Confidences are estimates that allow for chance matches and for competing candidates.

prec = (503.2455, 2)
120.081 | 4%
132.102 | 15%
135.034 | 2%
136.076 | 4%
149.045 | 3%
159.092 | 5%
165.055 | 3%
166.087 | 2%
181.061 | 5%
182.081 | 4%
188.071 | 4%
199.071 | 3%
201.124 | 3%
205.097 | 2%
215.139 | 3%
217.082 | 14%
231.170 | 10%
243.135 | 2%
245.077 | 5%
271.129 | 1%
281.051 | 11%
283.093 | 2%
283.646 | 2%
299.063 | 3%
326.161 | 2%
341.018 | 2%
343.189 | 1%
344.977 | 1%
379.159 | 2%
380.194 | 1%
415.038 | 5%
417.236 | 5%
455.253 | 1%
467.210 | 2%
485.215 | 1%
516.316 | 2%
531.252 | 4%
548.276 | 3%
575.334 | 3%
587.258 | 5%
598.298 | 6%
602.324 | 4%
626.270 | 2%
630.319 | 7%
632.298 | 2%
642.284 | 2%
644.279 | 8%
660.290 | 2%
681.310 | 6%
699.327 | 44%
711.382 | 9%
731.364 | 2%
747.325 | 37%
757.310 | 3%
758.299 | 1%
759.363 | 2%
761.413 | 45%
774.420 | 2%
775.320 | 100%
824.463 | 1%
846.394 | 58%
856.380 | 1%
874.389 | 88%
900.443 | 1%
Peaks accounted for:
132.102: y1
231.170: y2
575.334: y5
761.413: y6
245.077: b2
587.258: b4
644.279: b5
775.320: b6
874.389: b7
626.270: b5-H2O
757.310: b6-H2O
758.299: b6-NH3
379.159: b6-H2O++
856.380: b7-H2O
217.082: a2
747.325: a6
846.394: a7
343.189: WR internal
531.252: WRGM internal
159.092: imm W
Top hit: DEWRGMVL
ID confidence: very high
Formula: C44H68N12O13S | Precursor mass error: +1.5 ppm | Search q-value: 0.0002 | Order not fixed by the main ion series: D1-E2
Probable second peptide in the scan: IEHAFILY, 2+, precursor 503.27. Ions: y1 182.081, b2 243.135, b3 380.194, b5 598.298, b6 711.382, b7 824.463

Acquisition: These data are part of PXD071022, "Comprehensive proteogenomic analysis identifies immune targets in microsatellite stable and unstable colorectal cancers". The biological material was derived from Homo sapiens. The sample: material: primary tumor tissue (large intestine); clinical group: colorectal adenocarcinoma; extract: HLA class I peptides (W6/32 immunoprecipitation). The peptides were analyzed without enzymatic digestion. The spectra were recorded on Orbitrap Ascend.